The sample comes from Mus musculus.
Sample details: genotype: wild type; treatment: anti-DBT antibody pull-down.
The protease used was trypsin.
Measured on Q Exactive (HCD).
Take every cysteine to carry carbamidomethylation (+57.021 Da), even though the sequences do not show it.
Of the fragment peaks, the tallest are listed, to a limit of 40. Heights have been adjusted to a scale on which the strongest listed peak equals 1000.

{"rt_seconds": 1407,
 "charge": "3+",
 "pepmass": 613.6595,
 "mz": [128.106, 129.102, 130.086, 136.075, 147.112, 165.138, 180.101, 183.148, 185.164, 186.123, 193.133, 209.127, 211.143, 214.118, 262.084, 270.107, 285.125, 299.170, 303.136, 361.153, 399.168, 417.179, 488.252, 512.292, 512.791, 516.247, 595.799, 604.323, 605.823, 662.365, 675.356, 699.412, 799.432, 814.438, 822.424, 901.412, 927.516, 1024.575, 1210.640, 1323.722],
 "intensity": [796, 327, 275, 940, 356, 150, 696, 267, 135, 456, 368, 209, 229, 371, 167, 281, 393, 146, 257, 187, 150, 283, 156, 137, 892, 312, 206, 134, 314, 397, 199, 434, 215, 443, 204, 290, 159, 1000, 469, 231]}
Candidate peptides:
* [Acetyl]-IM[Oxidation]NVIGEPIDERGPIK | very likely
Formula: C80H135N21O26S | Theoretical neutral mass: 1837.9608 Da | Precursor error: -2.2 ppm | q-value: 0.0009 | Protein: ATP synthase F(1) complex catalytic subunit beta, mitochondrial (Atp5f1b, P56480) | Precursor neutral mass: 1837.957 Da | Residues whose order the peaks leave open: I1-M2, G6-E7, E11-I15
Peak annotations: 1024.575 -> y9; 512.791 -> y9(2+); 128.106 -> a1; 1210.640 -> y11; 186.123 -> internal-NV-28; 814.438 -> y7; 699.412 -> y6; 662.365 -> y12(2+); 285.125 -> b2-18; 214.118 -> internal-NV; 147.112 -> y1; 129.102 -> y1-18; 605.823 -> y11(2+); 516.247 -> b4; 417.179 -> b3; 130.086 -> y1-17; 183.148 -> internal-PI-28; 303.136 -> b2; 1323.722 -> y12; 211.143 -> internal-PI; 361.153 -> internal-M[Oxidation]NV; 262.084 -> internal-M[Oxidation]N; 927.516 -> y8; 488.252 -> a4; 399.168 -> b3-18